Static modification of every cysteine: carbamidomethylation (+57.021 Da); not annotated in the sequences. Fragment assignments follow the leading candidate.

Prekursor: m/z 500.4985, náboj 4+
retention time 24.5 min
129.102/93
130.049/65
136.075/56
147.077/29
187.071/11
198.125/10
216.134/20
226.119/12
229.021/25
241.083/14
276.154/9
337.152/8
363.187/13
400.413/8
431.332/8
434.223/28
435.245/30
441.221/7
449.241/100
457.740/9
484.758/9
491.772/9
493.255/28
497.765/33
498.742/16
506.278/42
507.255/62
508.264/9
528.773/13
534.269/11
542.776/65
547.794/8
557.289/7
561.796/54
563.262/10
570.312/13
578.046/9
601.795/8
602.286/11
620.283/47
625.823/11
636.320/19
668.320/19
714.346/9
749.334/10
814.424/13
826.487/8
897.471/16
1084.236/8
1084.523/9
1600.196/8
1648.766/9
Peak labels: {"y2+ +KE": 276.154, "y3+ +S": 363.187, "y4+ +A": 434.223, "y5+ +E": 563.262, "y6+ +G": 620.283, "y7+ +E": 749.334, "b8+": 897.471, "b8++": 449.241, "b9++ +P": 497.765, "b10++ +Q": 561.796, "b11++ +Q": 625.823, "y1-H2O+": 130.049, "y6-H2O+": 602.286}
Shortlist:
1. KEDLRPSAPQQEGEASKE (0.99)
Precursor error: -0.3 ppm
From protein: Gamma-synuclein (SNCG, O76070)
Protein's organism: Homo sapiens
Measured neutral mass: 1997.965 Da

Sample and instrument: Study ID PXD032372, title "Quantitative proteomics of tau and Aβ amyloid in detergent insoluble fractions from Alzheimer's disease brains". The sample derives from Homo sapiens. Recorded for this sample: material: frontal cortex; clinical group: Alzheimer's disease. Protein digestion was performed with Lys-N. The mass spectrometer used was Orbitrap Eclipse, with HCD as the fragmentation method.